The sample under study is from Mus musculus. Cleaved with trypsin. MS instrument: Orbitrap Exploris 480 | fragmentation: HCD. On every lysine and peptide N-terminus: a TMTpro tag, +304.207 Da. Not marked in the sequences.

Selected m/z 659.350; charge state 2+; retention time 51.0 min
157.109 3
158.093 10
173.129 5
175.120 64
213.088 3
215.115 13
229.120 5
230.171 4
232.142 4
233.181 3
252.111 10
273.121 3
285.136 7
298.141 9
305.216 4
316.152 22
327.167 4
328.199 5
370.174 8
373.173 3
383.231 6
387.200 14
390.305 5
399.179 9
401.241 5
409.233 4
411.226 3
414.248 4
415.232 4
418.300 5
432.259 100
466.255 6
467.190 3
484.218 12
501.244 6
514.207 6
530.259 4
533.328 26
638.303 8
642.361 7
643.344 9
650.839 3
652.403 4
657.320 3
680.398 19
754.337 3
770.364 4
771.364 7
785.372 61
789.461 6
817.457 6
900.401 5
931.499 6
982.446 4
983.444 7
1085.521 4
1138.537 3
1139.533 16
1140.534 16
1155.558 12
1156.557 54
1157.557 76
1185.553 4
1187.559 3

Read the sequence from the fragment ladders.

The neutral mass calculated from the precursor m/z 659.350 and charge 2+ is 1316.685 Da.

The y series is read from the C-terminus and starts from water plus a proton (19.018):
y1 175.120: +156.102 = R
y3 387.200: +212.080 = tentatively D + P, order unknown
y4 501.244: +114.044 = N
y5 638.303: +137.059 = H
y6 785.372: +147.069 = F
y7 900.401: +115.029 = D
End of the y ladder to MH+: 417.29 = L/I with the terminal +304.21

b fragments, read from the N-terminus, starting with one proton (1.007):
b1 418.300: +417.293 = L/I with the terminal +304.21
b2 533.328: +115.028 = D
b3 680.398: +147.070 = F
b4 817.457: +137.059 = H
b5 931.499: +114.042 = N
Step from the final b ion to the whole peptide (MH+ - H2O): 368.18 = a stretch that the mass alone does not identify

Putting the steps together: LDFHN[212.080]R. This is not a full sequence. L is written for L/I.

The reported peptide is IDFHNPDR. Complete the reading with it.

PD weighs 212.080, for the gap of 212.080.
Total: 1316.680 Da calculated, 1316.685 Da from the precursor.

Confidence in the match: 99%
Interpreted peaks: {"y1": 175.120, "y6": 785.372, "b2": 533.328, "b3": 680.398, "y3": 387.200, "y4-NH3": 484.218, "y1-NH3": 158.093, "internal FHN": 399.179, "y3-NH3": 370.174, "y5": 638.303, "y4": 501.244, "b5²⁺": 466.255, "b4": 817.457, "b5": 931.499, "a4": 789.461, "internal DFHN": 514.207, "y7": 900.401, "b1": 418.300, "a1": 390.305, "b4²⁺": 409.233, "a3": 652.403, "cleaved tag": 305.216, "y2-NH3": 273.121, "precursor-NH3²⁺": 650.839, "y1-H2O": 157.109}